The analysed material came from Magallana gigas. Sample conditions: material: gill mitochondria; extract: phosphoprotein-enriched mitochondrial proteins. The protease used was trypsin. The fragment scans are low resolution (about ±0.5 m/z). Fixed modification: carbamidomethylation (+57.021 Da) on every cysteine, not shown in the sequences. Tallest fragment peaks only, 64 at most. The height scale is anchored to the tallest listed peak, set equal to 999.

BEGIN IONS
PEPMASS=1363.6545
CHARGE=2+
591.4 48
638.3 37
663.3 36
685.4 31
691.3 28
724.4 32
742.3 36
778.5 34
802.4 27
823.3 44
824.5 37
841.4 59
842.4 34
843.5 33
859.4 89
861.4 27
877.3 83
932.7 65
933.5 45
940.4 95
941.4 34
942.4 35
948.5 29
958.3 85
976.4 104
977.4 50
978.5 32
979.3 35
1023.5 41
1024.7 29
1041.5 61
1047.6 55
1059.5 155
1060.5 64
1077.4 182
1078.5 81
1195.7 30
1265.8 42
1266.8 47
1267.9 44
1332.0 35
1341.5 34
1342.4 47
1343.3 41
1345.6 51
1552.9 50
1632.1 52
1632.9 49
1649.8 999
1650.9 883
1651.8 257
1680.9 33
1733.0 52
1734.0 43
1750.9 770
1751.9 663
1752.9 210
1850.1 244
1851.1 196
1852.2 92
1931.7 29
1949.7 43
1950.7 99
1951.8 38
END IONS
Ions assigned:
- y6, 591.4
- y10, 1047.6
- y12, 1265.8
- y15, 1552.9
- y16, 1649.8
- y17, 1750.9
- y18, 1850.1
- b9, 778.5
- b10, 877.3
- b11, 976.4
- b12, 1077.4
- y17-H2O, 1733.0
- b10-H2O, 859.4
- b11-H2O, 958.3
- b12-H2O, 1059.5
- a11, 948.5
- b11 13C, 977.4
- b12-H2O 13C, 1060.5
- b12 13C, 1078.5
- y16 13C, 1650.9
- y17 13C, 1751.9
- y18 13C, 1851.1
Candidate peptides:
1) SSSGGGESEVVTPSVTAFDEIVNSSVGK (prob. 0.90)
Calculated mass: 2725.2930 Da
Share of listed intensity explained: 69%
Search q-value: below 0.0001
From protein: Adenylyl cyclase-associated protein (CGI_10022483, K1QI97)
Residues: 146-173
Neutral mass: 2725.294 Da
Order taken from the database: S1-E9, S14-T16, A17-F18, D19-V22, N23-K28